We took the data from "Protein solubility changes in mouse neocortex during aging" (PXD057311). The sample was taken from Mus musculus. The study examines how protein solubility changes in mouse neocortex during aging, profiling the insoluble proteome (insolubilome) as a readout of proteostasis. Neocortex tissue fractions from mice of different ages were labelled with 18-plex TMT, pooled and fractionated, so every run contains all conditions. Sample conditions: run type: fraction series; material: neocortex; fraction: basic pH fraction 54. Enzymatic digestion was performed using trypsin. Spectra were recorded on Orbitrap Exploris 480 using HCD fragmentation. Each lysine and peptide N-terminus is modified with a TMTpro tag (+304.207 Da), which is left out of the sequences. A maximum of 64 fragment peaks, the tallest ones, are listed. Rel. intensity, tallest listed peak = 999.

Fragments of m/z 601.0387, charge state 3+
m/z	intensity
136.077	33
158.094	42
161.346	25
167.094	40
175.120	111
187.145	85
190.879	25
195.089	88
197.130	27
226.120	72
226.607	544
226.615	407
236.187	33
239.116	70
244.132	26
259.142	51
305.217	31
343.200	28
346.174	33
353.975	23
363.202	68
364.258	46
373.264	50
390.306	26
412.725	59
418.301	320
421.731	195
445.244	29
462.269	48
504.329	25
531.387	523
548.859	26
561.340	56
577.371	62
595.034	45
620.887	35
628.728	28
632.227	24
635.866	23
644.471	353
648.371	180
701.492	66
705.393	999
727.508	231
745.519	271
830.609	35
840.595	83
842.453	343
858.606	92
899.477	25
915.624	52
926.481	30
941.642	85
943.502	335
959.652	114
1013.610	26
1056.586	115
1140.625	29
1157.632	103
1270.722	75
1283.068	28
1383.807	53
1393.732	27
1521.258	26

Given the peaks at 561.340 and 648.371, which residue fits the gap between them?
Measured gap 87.031 versus residue mass 87.032: a match to serine (S).

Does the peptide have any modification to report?
No.

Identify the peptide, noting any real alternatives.
LILTLTHGSVVSTR [almost certain]

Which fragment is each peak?
- 158.094: y1-NH3+
- 167.094: internal-HG-CO
- 175.120: y1+
- 195.089: internal-HG
- 226.120: internal-GSV-H2O
- 239.116: internal-TH
- 244.132: internal-GSV
- 259.142: y2-NH3+
- 305.217: tag ion
- 343.200: internal-GSVV
- 346.174: y3-NH3+
- 363.202: y3+
- 390.306: a1+
- 412.725: y8-H2O++
- 418.301: b1+
- 421.731: y8++
- 445.244: y4-NH3+
- 462.269: y4+
- 531.387: b2+
- 548.859: b7++
- 561.340: y5+
- 577.371: b8++
- 595.034: parent-H2O+++
- 620.887: b9++
- 635.866: y12++
- 644.471: b3+
- 648.371: y6+
- 705.393: y7+
- 727.508: b4-H2O+
- 745.519: b4+
- 830.609: a5+
- 840.595: b5-H2O+
- 842.453: y8+
- 858.606: b5+
- 926.481: y9-NH3+
- 941.642: b6-H2O+
- 943.502: y9+
- 959.652: b6+
- 1056.586: y10+
- 1157.632: y11+
- 1270.722: y12+
- 1383.807: y13+